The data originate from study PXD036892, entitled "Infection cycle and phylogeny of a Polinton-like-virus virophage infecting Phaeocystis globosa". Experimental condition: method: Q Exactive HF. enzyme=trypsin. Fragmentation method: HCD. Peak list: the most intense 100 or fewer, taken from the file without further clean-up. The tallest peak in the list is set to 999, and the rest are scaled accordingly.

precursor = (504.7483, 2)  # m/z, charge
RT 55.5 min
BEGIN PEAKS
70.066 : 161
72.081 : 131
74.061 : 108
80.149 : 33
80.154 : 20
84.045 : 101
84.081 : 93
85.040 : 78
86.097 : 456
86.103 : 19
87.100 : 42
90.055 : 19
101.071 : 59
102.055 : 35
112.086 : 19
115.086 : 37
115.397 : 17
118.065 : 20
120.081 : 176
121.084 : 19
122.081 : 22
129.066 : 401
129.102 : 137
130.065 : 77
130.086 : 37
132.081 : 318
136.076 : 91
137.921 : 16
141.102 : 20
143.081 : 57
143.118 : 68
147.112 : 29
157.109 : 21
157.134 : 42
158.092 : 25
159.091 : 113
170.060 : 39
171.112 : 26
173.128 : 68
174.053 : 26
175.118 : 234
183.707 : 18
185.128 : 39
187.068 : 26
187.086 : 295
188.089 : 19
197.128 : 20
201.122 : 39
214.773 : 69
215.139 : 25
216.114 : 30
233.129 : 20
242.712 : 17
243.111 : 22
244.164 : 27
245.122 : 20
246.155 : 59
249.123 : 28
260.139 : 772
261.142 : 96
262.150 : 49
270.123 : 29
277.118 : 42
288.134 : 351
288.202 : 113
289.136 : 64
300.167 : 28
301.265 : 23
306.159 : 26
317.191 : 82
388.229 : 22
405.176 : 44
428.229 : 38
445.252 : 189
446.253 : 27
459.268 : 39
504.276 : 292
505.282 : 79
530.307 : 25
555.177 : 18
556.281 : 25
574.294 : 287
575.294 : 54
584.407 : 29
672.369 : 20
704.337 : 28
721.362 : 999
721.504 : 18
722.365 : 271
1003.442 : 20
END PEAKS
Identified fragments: y1 = 175.118, y2 = 246.155, y3 = 317.191, y4 = 445.252, y5 = 574.294, y6 = 721.362, b2 = 288.134, y1-H2O = 157.109, y1-NH3 = 158.092, y3-NH3 = 300.167, y5-H2O = 556.281, y6-NH3 = 704.337, b2-H2O = 270.123, a1 = 74.061, a2 = 260.139, internal AA-CO = 115.086, internal AA = 143.081, internal FE-CO = 249.123, internal FE = 277.118, internal FEQ = 405.176, Imm-E-H2O = 84.045, Imm-Q = 101.071, Imm-E = 102.055, Imm-R-NH3 = 112.086, Imm-F = 120.081, Imm-W = 159.091, Imm-F iso1 = 121.084, a2 iso1 = 261.142, b2 iso1 = 289.136, y4 iso1 = 446.253, y5 iso1 = 575.294, y6 iso1 = 722.365
Suggested sequence: TWFEQAAR, probability 99%
Formula: C46H65N13O13
Cleavages seen: 6 of 7